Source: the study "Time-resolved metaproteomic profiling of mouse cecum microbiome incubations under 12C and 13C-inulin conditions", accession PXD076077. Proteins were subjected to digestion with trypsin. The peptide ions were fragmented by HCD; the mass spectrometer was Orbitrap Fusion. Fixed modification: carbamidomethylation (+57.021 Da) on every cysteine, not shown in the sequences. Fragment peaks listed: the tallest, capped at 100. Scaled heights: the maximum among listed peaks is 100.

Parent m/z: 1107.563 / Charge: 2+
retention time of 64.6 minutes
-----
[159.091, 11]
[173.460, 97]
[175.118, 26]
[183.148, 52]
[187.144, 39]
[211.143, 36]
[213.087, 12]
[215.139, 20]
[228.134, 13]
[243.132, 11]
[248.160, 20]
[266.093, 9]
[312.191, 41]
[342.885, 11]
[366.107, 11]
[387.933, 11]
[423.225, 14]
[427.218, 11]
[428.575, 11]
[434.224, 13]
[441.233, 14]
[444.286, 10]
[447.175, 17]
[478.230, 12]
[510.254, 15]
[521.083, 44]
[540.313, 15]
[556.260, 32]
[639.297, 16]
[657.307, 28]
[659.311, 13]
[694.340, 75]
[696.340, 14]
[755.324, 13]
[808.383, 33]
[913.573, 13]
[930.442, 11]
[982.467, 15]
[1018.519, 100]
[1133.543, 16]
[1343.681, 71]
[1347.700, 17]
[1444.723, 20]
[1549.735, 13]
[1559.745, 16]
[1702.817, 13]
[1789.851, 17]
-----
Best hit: TLPITEDTPLDPINPYGETK
Confidence: almost certain
Other contenders: none found
Chemical formula: C99H156N22O35; Bond coverage: 12 of 19; Order not shown by the fragments: T1-L2, T5-E6, P9-L10, P12-I13, P15-Y16, G17-E18, T19-K20
Peak annotations: 248.160 = y2+ | 434.224 = y4+ | 694.340 = y6+ | 808.383 = y7+ | 1018.519 = y9+ | 1133.543 = y10+ | 1343.681 = y12+ | 1444.723 = y13+ | 1559.745 = y14+ | 1789.851 = y16+ | 215.139 = b2+ | 312.191 = b3+ | 187.144 = a2+ | 183.148 = int. LP-CO | 211.143 = int. LP | 213.087 = int. DP | 228.134 = int. IN | 423.225 = int. PLDP | 427.218 = int. DTPL | 441.233 = int. PITE | 447.175 = int. TEDT | 556.260 = int. PITED | 657.307 = int. PITEDT